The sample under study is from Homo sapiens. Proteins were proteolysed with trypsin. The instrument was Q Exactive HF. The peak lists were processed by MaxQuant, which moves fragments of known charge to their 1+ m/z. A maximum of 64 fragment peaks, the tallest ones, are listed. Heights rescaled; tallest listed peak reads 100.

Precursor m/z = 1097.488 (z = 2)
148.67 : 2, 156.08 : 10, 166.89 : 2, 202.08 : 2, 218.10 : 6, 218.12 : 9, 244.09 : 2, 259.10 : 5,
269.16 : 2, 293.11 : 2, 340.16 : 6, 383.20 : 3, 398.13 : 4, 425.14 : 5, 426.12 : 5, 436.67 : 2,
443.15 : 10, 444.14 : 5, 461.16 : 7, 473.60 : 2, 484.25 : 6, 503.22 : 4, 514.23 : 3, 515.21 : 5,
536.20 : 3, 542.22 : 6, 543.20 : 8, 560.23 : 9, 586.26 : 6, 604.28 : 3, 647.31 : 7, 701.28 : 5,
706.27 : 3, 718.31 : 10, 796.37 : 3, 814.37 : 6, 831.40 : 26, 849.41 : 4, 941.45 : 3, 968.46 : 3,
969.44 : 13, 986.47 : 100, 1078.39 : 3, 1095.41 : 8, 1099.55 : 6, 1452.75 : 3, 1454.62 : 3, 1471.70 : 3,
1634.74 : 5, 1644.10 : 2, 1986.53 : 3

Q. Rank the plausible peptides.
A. SGNSDVYENEIPGGQYTNLH (confident)

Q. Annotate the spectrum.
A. 156.08 is y1+ | 269.16 is y2+ | 383.20 is y3+ | 484.25 is y4+ | 647.31 is y5+ | 986.47 is y9+ | 1099.55 is y10+ | 1634.74 is y14+ | 259.10 is b3+ | 461.16 is b5+ | 560.23 is b6+ | 1095.41 is b10+ | 968.46 is y9-H2O+ | 969.44 is y9-NH3+ | 443.15 is b5-H2O+ | 444.14 is b5-NH3+ | 542.22 is b6-H2O+ | 543.20 is b6-NH3+ | 706.27 is b7-NH3+ | 1078.39 is b10-NH3+ | 202.08 is int NS | 244.09 is int EN | 293.11 is int YE | 340.16 is int PGGQ | 503.22 is int PGGQY | 536.20 is int YENE